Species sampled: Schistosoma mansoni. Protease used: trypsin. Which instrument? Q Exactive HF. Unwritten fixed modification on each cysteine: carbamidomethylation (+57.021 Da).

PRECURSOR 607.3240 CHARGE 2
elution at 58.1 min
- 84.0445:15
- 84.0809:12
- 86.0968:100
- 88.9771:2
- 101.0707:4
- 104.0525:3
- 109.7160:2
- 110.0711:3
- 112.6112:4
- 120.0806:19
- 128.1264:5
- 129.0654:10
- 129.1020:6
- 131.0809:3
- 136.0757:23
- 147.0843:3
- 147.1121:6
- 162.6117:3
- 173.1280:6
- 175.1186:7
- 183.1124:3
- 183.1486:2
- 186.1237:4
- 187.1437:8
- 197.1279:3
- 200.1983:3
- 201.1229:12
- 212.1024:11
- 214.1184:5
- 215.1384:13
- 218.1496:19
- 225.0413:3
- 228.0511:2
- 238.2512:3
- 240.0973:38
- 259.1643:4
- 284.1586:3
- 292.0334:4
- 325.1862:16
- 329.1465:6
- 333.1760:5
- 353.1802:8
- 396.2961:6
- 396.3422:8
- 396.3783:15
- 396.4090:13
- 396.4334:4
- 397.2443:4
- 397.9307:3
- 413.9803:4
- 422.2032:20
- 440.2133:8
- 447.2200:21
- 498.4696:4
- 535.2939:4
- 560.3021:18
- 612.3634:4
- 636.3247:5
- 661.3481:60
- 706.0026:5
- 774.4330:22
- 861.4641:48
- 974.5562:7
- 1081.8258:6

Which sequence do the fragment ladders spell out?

The neutral mass is 1212.633 Da for the 2+ precursor at m/z 607.3240.

y ions read from the C-terminal end; the starting point is water plus a proton (19.018):
y1 147.1121: +128.0943 = K
y2 218.1496: +71.0375 = A
y3 333.1760: +115.0264 = D
y4 447.2200: +114.0440 = N
y5 560.3021: +113.0821 = L/I
y6 661.3481: +101.0460 = T
y7 774.4330: +113.0849 = L/I
y8 861.4641: +87.0311 = S
y9 974.5562: +113.0921 = L/I
From the final y ion to the whole peptide (MH+): 239.08 = a gap, not read here

b ions: N-terminus first, starting mass one proton (1.007):
b ion 240.0973: +239.0900 = a gap, not read here
b ion 353.1802: +113.0829 = L/I
b ion 440.2133: +87.0331 = S

Combined: [239.0900]LSLTLNDAK. These steps give only the mass of each gap. Leu and Ile weigh the same, so both are written L.

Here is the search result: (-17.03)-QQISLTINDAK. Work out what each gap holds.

(-17.03)-QQ accounts for the 239.0900 gap (calc. 239.091).
Calculated mass 1212.635 Da; observed 1212.633 Da.

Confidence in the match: 0.99
Ions assigned:
| m/z | ion |
|---|---|
| 84.0445 | a1 |
| 84.0809 | K-17 immonium |
| 86.0968 | L/I immonium |
| 101.0707 | Q immonium |
| 129.1020 | y1-18 |
| 147.1121 | y1 |
| 187.1437 | int LT-28 |
| 197.1279 | int LT-18 |
| 201.1229 | y2-17 |
| 212.1024 | a2 |
| 215.1384 | int LT |
| 218.1496 | y2 |
| 240.0973 | b2 |
| 325.1862 | a3 |
| 333.1760 | y3 |
| 353.1802 | b3 |
| 422.2032 | b4-18 |
| 440.2133 | b4 |
| 447.2200 | y4 |
| 560.3021 | y5 |
| 661.3481 | y6 |
| 774.4330 | y7 |
| 861.4641 | y8 |
| 974.5562 | y9 |